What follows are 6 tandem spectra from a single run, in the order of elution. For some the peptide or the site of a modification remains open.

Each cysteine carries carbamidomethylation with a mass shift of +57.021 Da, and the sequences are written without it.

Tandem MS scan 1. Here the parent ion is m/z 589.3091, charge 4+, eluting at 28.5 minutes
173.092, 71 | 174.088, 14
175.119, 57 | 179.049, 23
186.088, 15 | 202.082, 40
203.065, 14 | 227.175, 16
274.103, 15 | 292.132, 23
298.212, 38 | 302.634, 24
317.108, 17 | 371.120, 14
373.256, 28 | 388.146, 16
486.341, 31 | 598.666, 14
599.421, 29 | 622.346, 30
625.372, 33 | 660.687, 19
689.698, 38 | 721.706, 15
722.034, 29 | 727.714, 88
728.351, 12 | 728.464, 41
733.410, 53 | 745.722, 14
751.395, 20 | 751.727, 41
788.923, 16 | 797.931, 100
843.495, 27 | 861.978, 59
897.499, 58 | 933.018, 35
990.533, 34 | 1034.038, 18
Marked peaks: 175.12 (y1); 373.26 (y3); 486.34 (y4); 599.42 (y5); 728.46 (y6); 843.50 (y7); 625.37 (y10 2+); 733.41 (y12 2+); 797.93 (y13 2+); 861.98 (y14 2+); 897.50 (y15 2+); 598.67 (y15 3+); 933.02 (y16 2+); 622.35 (y16 3+); 990.53 (y17 2+); 660.69 (y17 3+); 1034.04 (y18 2+); 689.70 (y18 3+); 727.71 (y19 3+); 751.40 (y20 3+); 173.09 (b2); 788.92 (y13-H2O 2+); 174.09 (int. NS-CO); 186.09 (int. AN); 202.08 (int. NS); 203.07 (int. SD); 227.18 (int. LL); 274.10 (int. SDA); 317.11 (int. NSD); 388.15 (int. ANSD); 751.73 (y20 3+ iso1)
Call: TANSDAAKETDRLHDELLVVR isolated at M+1 (prob. 98%)

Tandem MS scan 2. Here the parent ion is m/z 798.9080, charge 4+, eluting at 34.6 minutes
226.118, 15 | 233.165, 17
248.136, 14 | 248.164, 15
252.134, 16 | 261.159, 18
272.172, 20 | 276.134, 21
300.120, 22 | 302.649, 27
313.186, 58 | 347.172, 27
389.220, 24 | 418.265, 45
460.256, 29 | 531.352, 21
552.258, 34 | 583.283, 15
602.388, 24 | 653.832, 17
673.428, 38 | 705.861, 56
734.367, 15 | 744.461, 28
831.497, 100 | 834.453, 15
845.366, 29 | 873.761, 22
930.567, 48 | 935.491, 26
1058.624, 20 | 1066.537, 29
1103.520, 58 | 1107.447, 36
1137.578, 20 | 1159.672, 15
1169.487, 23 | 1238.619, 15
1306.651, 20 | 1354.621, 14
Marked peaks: 248.16 (y2); 418.27 (y4); 531.35 (y5); 602.39 (y6); 673.43 (y7); 744.46 (y8); 831.50 (y9); 930.57 (y10); 1058.62 (y11); 1159.67 (y12); 873.76 (y25 3+); 313.19 (b3); 460.26 (b4); 226.12 (int. PQ); 233.17 (int. FL-CO); 261.16 (int. FL); 276.13 (int. QF); 300.12 (int. PSD); 347.17 (int. AQF); 389.22 (int. QFL); 583.28 (int. PQQTQ)
Call: LAQFLPSDASPDHHYPQQTQVSAAAIGLTK isolated at M+1 (prob. 85%)

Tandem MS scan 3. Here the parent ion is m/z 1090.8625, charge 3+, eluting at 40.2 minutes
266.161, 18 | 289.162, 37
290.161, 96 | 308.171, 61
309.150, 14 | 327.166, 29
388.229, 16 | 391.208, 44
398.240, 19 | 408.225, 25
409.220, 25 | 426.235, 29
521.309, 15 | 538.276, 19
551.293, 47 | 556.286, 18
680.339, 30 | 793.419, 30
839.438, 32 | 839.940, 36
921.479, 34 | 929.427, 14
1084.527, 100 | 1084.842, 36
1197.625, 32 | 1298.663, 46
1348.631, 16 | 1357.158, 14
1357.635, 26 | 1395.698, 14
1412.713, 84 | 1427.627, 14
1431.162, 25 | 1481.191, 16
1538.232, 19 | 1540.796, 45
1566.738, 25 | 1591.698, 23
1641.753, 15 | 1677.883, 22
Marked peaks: 289.16 (y3); 388.23 (y4); 551.29 (y5); 680.34 (y6); 793.42 (y7); 921.48 (y8); 1084.53 (y9); 1197.63 (y10); 1298.66 (y11); 1412.71 (y12); 1540.80 (y13); 1677.88 (y14); 839.44 (y14 2+); 1357.16 (y23 2+); 1481.19 (y25 2+); 308.17 (b3); 409.22 (b4); 556.29 (b5); 1591.70 (b14); 1395.70 (y12-NH3); 1348.63 (y23-NH3 2+); 290.16 (b3-H2O); 391.21 (b4-H2O); 538.28 (b5-H2O); 266.16 (int. HK); 839.94 (y14 2+ iso1)
Call: HGLTFSTTMEELEDHKNTLYQLEYVGGR isolated at M+2 (prob. 99%)

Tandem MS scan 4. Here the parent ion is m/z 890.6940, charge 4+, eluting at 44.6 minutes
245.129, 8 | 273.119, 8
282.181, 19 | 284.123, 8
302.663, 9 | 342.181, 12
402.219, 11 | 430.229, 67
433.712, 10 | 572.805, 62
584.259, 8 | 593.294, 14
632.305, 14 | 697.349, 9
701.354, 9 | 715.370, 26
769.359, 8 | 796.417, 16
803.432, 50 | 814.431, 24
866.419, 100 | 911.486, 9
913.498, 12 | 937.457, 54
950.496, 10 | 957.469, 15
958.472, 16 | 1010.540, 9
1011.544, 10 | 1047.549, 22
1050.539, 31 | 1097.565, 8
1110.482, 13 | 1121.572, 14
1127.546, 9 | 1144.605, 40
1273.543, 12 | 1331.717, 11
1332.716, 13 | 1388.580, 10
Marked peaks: 430.23 (y4); 593.29 (y5); 803.43 (y7); 402.22 (y7 2+); 950.50 (y8); 1047.55 (y9); 1144.61 (y10); 572.81 (y10 2+); 1127.55 (y19 2+); 814.43 (b8); 913.50 (b9); 697.35 (b7-H2O); 796.42 (b8-H2O); 245.13 (int. PF); 273.12 (int. SGQ); 284.12 (int. PGE); 342.18 (int. PPF)
Call: VITESGQVVLDYGEEEYRFAQPPFPLYPGEK isolated at M+2 (prob. 90%)

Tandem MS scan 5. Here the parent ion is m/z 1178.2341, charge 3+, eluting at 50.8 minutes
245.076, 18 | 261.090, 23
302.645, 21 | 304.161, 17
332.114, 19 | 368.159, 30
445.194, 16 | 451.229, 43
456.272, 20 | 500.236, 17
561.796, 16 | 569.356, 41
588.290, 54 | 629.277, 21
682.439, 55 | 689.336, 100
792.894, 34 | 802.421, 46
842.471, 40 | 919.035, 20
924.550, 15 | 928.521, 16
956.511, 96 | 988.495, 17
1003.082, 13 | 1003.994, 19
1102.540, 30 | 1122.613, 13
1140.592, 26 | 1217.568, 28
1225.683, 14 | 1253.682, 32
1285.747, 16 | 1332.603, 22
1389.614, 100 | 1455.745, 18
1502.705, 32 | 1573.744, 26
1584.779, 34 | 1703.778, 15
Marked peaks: 304.16 (y2); 451.23 (y3); 588.29 (y4); 689.34 (y5); 802.42 (y6); 988.50 (y7); 1102.54 (y8); 1217.57 (y9); 1332.60 (y10); 1389.61 (y11); 1502.71 (y12); 1573.74 (y13); 456.27 (b3); 569.36 (b4); 682.44 (b5); 842.47 (b6); 956.51 (b7); 1140.59 (b9); 1253.68 (b10); 1455.75 (b12); 1584.78 (b13); 792.89 (b13 2+); 561.80 (b9-H2O 2+); 928.52 (a7); 1225.68 (a10); 245.08 (int. DE); 261.09 (int. ME); 445.19 (int. LSDE); 500.24 (int. PSLSD); 629.28 (int. PSLSDE)
Call: RWLLLCNPSLSDEIMEALGDDNWITHFER isolated at M+2 (prob. 99%)

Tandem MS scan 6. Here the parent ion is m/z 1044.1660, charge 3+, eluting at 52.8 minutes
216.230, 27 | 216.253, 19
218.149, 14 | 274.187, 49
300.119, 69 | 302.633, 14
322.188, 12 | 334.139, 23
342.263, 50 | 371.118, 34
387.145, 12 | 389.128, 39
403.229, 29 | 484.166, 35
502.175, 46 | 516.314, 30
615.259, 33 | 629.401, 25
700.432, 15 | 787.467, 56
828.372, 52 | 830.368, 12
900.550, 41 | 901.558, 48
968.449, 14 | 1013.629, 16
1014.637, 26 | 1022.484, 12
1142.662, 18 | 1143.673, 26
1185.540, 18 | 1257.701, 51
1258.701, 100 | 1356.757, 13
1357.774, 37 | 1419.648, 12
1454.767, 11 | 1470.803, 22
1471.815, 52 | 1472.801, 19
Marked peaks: none
Call: no confident match

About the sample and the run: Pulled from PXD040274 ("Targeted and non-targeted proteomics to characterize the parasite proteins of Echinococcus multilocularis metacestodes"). The sample under study is from Echinococcus multilocularis. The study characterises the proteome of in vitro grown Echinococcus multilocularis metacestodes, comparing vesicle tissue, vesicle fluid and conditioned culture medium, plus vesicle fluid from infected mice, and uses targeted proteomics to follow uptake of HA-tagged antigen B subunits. Conditions of this sample: material: metacestode vesicle tissue; method: nanoLC C18, Q Exactive, data-dependent label-free. Digestion protease: trypsin. Peptides were fragmented with HCD.